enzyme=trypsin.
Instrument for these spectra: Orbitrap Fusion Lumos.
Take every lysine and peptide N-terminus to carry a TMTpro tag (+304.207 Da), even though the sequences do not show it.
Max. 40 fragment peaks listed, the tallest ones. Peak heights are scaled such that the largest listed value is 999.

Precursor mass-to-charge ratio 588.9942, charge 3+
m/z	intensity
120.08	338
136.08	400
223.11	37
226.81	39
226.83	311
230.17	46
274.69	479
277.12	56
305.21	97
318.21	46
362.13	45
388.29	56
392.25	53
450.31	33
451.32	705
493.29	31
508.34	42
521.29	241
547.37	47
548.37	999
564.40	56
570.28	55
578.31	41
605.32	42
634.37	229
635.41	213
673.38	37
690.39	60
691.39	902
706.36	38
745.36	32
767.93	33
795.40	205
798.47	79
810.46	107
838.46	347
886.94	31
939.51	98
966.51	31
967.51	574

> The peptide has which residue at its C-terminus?
Lysine (K).

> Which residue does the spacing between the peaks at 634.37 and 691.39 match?
The gap equals 57.02 and corresponds to glycine (G), which has a residue mass of 57.02.

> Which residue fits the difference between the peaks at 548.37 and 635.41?
They sit 87.04 apart, and that matches serine (S) (residue mass 87.03).

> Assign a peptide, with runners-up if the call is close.
#1 SELGFEYSPK (99%)

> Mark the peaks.
y(2) 548.37, b(4) 691.39, y(1) 451.32, b(6) 967.51, y(2)++ 274.69, imm. Y 136.08, b(5) 838.46, imm. F 120.08, b(2) 521.29, b(3) 634.37, y(3) 635.41, a(5) 810.46, a(6) 939.51, cleaved tag 305.21, y(4) 798.47, int. FE 277.12, b(1) 392.25, y(3)++ 318.21, b(4)-H2O 673.38, a(2) 493.29

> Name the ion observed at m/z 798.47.
The signal at m/z 798.47 is annotated y(4): the last 4 residues (YSPK), charge 1+.

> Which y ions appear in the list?
y1, y2, y3 and y4.

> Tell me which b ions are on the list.
b1, b2, b3, b4, b5 and b6.

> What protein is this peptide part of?
Aspartate aminotransferase (aspC, Q6MQ59), residues 83 to 92.